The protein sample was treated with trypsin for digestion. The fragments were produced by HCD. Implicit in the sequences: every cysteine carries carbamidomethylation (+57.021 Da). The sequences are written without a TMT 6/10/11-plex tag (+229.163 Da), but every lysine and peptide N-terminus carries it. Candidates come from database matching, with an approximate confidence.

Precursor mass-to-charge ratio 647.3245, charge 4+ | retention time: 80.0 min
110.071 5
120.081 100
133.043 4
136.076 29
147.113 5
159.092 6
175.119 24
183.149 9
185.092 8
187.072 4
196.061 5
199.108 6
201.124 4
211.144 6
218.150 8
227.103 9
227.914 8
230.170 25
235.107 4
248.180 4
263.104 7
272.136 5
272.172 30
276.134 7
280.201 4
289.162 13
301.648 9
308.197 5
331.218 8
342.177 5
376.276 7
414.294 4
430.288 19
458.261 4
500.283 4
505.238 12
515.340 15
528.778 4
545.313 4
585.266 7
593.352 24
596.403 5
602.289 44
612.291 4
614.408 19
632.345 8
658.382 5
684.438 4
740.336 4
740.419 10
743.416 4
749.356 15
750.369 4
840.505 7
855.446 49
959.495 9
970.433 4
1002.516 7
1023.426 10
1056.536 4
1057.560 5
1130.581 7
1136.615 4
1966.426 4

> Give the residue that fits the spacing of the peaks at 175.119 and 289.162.
A difference of 114.043 is observed; it matches asparagine (N), residue mass 114.043.

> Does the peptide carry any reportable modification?
Nope.

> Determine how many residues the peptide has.
Its length is 20 residues.

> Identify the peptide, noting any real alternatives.
TVYFDFQVGEDPPLFPSENR (prob. 99%)

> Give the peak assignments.
imm. F 120.08; imm. Y 136.08; y_1 175.12; internal PL-CO 183.15; internal PS 185.09; internal GE 187.07; internal PL 211.14; intact tag 230.17; internal FD-CO 235.11; internal FD 263.10; y_2-NH3 272.14; internal FQ 276.13; y_2 289.16; y_5++ 301.65; internal PPL 308.20; b_1 331.22; b_2 430.29; y_4 505.24; y_9++ 528.78; y_5-NH3 585.27; b_3 593.35; y_5 602.29; b_4 740.42; y_6 749.36; b_5 855.45; y_8 959.50; b_6 1002.52; b_7 1130.58

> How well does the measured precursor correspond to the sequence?
The deviation from the calculated m/z of 647.3233 is +1.8 ppm.

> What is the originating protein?
Transmembrane emp24 domain-containing protein 7 (TMED7, Q9Y3B3), residues 121 to 140; number of other genes with the same peptide: 1.

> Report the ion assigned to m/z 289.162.
The peak at m/z 289.162 belongs to y_2, i.e. the last 2 residues (NR), charge 1+.

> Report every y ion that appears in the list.
y1, y2, y4, y5, y6, y8 and y9.